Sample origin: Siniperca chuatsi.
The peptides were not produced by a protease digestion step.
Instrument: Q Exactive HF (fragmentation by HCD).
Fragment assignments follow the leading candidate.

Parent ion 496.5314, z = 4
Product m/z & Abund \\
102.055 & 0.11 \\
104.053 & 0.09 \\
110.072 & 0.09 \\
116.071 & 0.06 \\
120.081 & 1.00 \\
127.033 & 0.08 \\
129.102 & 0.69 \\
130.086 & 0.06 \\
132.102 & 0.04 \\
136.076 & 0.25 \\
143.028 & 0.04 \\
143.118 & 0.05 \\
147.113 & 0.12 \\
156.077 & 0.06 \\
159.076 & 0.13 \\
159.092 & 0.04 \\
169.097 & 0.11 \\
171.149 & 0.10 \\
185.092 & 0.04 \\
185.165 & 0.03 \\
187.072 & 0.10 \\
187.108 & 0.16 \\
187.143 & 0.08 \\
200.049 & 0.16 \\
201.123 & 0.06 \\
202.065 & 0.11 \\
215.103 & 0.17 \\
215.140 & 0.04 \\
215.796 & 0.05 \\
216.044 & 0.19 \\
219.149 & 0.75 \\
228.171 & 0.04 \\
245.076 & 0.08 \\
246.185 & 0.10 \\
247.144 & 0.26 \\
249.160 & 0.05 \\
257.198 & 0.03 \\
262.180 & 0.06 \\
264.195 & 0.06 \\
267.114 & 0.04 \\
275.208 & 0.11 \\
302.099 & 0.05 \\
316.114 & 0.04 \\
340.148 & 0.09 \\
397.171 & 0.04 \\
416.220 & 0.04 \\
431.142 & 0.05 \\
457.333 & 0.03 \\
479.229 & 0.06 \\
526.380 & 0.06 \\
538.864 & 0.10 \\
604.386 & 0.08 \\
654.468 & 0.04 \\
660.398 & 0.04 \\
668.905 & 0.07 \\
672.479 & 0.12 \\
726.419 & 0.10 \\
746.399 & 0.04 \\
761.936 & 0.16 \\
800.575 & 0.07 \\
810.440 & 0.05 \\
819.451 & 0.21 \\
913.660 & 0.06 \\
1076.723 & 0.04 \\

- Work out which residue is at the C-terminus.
  K, lysine.

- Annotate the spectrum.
  120.081 imm F | 219.149 a2 | 129.102 y1-H2O | 247.144 b2 | 136.076 imm Y | 819.451 y14^2 | 215.103 internal-VD | 761.936 y13^2 | 187.108 internal-VD-CO | 159.076 internal-DA-CO | 672.479 y6 | 147.113 y1 | 275.208 y2 | 102.055 imm E | 726.419 y12^2 | 187.072 internal-DA | 538.864 y9^2 | 104.053 imm M | 604.386 y10^2 | 245.076 internal-DE | 668.905 y11^2 | 800.575 y7 | 130.086 y1-NH3 | 913.660 y8 | 431.142 internal-DADE | 810.440 y14-H2O^2 | 302.099 internal-DAD | 316.114 internal-ADE | 228.171 internal-VK | 660.398 y11-NH3^2 | 1076.723 y9 | 257.198 y2-H2O | 457.333 y8^2

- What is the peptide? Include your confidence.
  - FVVDADEMYLKGKLVKK (99%)

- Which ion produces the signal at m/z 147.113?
  Ion: y1. m/z: 147.113. Corresponds to the last residue (K), charge 1+.

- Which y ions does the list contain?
  y1, y2, y6, y7, y8, y9, y10, y11, y12, y13 and y14.

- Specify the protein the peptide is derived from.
  Fast skeletal muscle myosin heavy chain isoform 2 (G0YU49), residues 39 to 55; the same sequence is also encoded elsewhere (other genes: 4).